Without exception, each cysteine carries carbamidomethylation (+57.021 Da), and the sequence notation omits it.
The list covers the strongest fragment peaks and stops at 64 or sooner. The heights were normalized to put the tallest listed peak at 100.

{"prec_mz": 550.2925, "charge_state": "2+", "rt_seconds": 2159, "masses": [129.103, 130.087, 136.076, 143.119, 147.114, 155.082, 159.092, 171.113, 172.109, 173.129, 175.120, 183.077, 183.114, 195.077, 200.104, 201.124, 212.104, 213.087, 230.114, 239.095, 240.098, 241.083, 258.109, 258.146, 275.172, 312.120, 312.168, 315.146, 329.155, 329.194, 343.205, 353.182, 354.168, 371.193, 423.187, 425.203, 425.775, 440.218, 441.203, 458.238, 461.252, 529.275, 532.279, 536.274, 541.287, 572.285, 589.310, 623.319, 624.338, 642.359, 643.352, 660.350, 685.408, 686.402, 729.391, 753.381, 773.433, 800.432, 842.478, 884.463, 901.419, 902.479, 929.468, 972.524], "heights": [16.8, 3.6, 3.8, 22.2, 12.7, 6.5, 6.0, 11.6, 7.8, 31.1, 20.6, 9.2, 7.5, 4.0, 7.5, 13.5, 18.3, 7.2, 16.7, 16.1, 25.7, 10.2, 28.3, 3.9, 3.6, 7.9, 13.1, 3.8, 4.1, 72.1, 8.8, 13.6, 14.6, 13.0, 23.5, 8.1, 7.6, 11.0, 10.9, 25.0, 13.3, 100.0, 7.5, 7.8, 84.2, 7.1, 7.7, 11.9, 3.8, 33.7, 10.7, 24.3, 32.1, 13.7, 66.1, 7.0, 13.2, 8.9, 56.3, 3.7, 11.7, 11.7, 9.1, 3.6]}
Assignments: 155.082: internal PG | 173.129: internal LS-CO | 175.120: y1 | 183.114: internal LS-H2O | 201.124: internal LS | 230.114: a2 | 240.098: b2-H2O | 241.083: b2-NH3 | 258.109: b2 | 312.168: y3-NH3 | 329.194: y3 | 353.182: b3-H2O | 354.168: b3-NH3 | 371.193: b3 | 440.218: b4-H2O | 441.203: b4-NH3 | 458.238: y4 | 529.275: y5 | 541.287: precursor-H2O^2 | 624.338: b6-H2O | 642.359: y6 | 729.391: y7 | 753.381: b7-H2O | 842.478: y8
Peptide: QELSIAEPGR 99%
PTMs: none
Formula: C46H78N14O17
Calculated monoisotopic mass: 1098.5669 Da
Mass error: +3.2 ppm
Explained intensity: 62%
Source protein: Protein cramped-like (CRAMP1, Q96RY5)
Position in protein: 1241-1250
Measured neutral mass: 1098.570 Da
Order not shown by the fragments: Q1-E2, P8-G9

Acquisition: The sample was taken from Homo sapiens. The method of fragmentation was HCD.